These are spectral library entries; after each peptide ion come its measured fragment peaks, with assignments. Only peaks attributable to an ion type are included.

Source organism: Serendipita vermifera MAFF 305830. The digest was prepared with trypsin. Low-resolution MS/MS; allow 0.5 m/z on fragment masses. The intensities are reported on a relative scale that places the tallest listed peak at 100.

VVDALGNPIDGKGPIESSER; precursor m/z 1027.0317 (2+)
BEGIN PEAKS
(478.24, 12.9) (y4)
(607.38, 6.8) (y5)
(652.34, 18.7) (b7-17)
(653.44, 4.5) (b7-17 13C)
(693.08, 10.8) (y13^2+)
(749.76, 4.9) (y14^2+)
(778.77, 20.7) (y15^2+)
(817.43, 9.9) (y7)
(856.53, 4.2) (y8-18)
(870.40, 18.0) (y17^2+)
(874.32, 54.4) (y8)
(875.47, 22.0) (y8 13C)
(994.61, 18.7) (b10)
(995.62, 7.2) (b10 13C)
(1018.06, 4.2) (precursor-18^2+)
(1059.60, 100.0) (y10)
(1060.63, 27.4) (y10 13C)
(1174.61, 5.4) (y11)
(1366.85, 5.7) (y13-18)
(1384.71, 22.5) (y13)
(1385.78, 10.4) (y13 13C)
(1498.77, 10.6) (y14)
(1555.72, 8.3) (y15)
(1556.58, 5.0) (y15 13C)
(1575.81, 4.5) (b16)
END PEAKS
Probability correct: 0.99

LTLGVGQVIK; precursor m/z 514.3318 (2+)
BEGIN PEAKS
(215.16, 6.8) (b2)
(310.36, 21.1) (b3-18)
(385.48, 6.6) (b4)
(407.35, 43.1) (y8^2+)
(466.20, 21.1) (b5-18)
(484.33, 27.4) (b5)
(505.43, 80.4) (precursor-18^2+)
(523.26, 3.6) (b6-18)
(544.42, 73.2) (y5)
(643.55, 31.5) (y6)
(669.48, 9.3) (b7)
(700.51, 100.0) (y7)
(768.66, 11.5) (b8)
(813.64, 71.6) (y8)
(814.52, 11.8) (y8 13C)
(863.59, 10.9) (b9-18)
(881.39, 17.2) (b9)
(914.52, 12.0) (y9)
END PEAKS
Probability correct: 0.99